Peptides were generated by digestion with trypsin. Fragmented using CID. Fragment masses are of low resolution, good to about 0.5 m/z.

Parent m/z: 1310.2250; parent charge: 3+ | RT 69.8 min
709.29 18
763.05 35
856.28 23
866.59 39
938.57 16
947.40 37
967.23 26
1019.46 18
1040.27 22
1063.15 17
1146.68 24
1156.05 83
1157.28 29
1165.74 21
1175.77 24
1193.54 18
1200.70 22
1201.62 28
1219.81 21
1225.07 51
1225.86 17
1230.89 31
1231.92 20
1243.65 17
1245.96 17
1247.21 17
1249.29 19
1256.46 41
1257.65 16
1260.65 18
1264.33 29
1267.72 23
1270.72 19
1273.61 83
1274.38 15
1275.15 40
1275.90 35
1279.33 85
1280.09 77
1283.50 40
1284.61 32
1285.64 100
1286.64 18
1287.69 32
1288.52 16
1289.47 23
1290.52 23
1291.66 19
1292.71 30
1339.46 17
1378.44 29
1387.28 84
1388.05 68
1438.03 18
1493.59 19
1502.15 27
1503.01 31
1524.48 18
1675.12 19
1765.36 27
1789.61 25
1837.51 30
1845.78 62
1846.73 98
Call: [+57.0215]-GFGSFRFPSGNQGGAGPSQGSGGGTGGSVYTEDNDDDLYG
Confidence: 0.25
Not ruled out: something unlisted, probability 0.75
Precursor neutral mass: 3927.653 Da
Peaks accounted for: 709.29 b6, 763.05 b15^2, 856.28 b7, 947.40 b19^2, 1019.46 b21^2, 1146.68 b25-18^2, 1193.54 b11-18, 1247.21 b28-18^2, 1256.46 b28^2, 1339.46 b12, 1387.28 b30^2, 1438.03 b31^2, 1502.15 b32^2, 1789.61 b37^2, 1845.78 b38^2